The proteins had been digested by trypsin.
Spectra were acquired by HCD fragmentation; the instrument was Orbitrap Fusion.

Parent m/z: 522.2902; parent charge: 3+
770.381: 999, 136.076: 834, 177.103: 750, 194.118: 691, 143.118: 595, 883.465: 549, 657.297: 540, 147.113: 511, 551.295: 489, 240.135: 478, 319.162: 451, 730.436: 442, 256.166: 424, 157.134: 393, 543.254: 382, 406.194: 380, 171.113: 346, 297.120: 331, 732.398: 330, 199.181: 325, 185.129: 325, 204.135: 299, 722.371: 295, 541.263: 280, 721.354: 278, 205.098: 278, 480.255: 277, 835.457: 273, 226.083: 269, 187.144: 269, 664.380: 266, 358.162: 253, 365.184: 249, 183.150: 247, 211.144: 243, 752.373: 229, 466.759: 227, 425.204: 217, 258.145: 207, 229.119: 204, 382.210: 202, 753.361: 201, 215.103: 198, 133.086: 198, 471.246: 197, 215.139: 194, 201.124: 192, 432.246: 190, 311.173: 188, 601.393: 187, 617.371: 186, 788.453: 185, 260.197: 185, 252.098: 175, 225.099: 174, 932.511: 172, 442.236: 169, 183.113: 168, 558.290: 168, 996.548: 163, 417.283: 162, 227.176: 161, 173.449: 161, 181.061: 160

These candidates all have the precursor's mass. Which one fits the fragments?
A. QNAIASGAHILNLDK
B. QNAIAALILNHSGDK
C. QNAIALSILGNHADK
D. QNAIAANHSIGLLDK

B: QNAIAALILNHSGDK. Matched b and y fragment ions: 1 for A, 9 for B, 1 for C and 2 for D.

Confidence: 90%
Assignments: 147.113: y1, 319.162: y3, 406.194: y4, 543.254: y5, 657.297: y6, 770.381: y7, 883.465: y8, 442.236: y8(2+), 996.548: y9, 752.373: y7-H2O, 753.361: y7-NH3, 225.099: b2-H2O, 226.083: b2-NH3, 297.120: b3-NH3, 480.255: b5-H2O, 551.295: b6-H2O, 664.380: b7-H2O, 256.166: int. AIA